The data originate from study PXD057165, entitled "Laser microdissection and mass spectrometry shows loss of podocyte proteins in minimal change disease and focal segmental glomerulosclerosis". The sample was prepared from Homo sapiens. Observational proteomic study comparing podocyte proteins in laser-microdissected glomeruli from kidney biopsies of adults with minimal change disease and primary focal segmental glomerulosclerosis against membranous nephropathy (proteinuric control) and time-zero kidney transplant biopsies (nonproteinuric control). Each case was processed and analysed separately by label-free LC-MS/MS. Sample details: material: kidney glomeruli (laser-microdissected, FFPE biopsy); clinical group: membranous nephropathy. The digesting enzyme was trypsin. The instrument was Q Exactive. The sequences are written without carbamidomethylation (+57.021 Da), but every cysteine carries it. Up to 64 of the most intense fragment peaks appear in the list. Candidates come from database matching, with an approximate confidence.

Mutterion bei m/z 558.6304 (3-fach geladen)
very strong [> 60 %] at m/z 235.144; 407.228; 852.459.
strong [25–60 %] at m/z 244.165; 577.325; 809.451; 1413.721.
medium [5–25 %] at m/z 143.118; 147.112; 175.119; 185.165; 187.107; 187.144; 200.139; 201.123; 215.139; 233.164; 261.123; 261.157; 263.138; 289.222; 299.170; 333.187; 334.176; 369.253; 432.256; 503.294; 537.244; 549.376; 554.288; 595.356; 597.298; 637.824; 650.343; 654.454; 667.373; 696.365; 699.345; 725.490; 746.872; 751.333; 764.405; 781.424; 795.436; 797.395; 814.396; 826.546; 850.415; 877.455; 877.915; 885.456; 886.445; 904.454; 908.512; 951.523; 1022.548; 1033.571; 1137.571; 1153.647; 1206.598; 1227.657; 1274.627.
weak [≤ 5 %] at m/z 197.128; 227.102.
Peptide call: FLDAGHK[+27.9949]LNFAVASR
Conf.: fairly confident
Modifications: formylation on K7; Elemental formula: C76H116N22O21; Error: +0.5 ppm; Matched intensity: 18%; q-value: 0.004; Protein: Protein disulfide-isomerase A3 (PDIA3, P30101); Residues: 290-304; Neutral mass: 1672.869 Da; Order taken from the database: F1-L2, D3-A4, G5-H6, N9-F10, A13-S14
Fragment ions:
y1 175.12
a2 233.16
b2 261.16
y3 333.19
y4 432.26
y5 503.29
y7 764.41
b7 797.40
y9 1033.57
y11 1227.66
y13 1413.72